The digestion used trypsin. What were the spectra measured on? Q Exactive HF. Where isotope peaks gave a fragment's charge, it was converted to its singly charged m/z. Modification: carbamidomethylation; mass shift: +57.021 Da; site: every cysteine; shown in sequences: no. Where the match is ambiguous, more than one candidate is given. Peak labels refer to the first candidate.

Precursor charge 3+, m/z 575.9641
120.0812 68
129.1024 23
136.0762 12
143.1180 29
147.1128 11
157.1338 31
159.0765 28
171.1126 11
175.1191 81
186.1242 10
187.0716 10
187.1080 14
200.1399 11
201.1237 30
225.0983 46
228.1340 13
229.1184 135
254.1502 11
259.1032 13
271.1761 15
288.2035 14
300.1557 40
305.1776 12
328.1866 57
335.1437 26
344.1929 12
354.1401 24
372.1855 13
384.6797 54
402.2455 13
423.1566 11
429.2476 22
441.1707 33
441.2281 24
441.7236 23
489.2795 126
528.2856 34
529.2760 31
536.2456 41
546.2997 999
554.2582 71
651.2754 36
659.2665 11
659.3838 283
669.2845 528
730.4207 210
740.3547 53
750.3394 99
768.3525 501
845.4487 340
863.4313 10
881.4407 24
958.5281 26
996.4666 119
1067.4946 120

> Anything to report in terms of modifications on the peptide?
Negative.

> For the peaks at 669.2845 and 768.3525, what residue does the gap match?
The residue matching the gap of 99.0680 is valine (V), residue mass 99.0684.

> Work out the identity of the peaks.
  143.1180 internal LG-CO
  159.0765 internal DA-CO
  171.1126 internal LG
  175.1191 y1
  187.0716 internal DA
  200.1399 internal NI-CO
  201.1237 internal SI
  225.0983 b2
  228.1340 internal NI
  229.1184 internal ID
  259.1032 internal GSN
  271.1761 y2-NH3
  288.2035 y2
  300.1557 internal LDA
  328.1866 internal IDV
  335.1437 b6++
  354.1401 b3
  372.1855 internal LGSN
  384.6797 b7++
  402.2455 y3
  441.1707 b4
  489.2795 y4
  528.2856 y5-H2O
  529.2760 y5-NH3
  536.2456 b5-H2O
  546.2997 y5
  554.2582 b5
  651.2754 b6-H2O
  659.3838 y6
  669.2845 b6
  730.4207 y7
  740.3547 a7
  750.3394 b7-H2O
  768.3525 b7
  845.4487 y8
  863.4313 b8-H2O
  881.4407 b8
  958.5281 y9
  996.4666 b9
  1067.4946 b10

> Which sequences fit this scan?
{"HSESIDVLDALGSNIR": "99%"}

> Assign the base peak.
The peak at m/z 546.2997 belongs to y5, i.e. the last 5 residues (GSNIR), charge 1+.

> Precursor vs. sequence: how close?
Theoretical m/z 575.9637; mass error +0.7 ppm.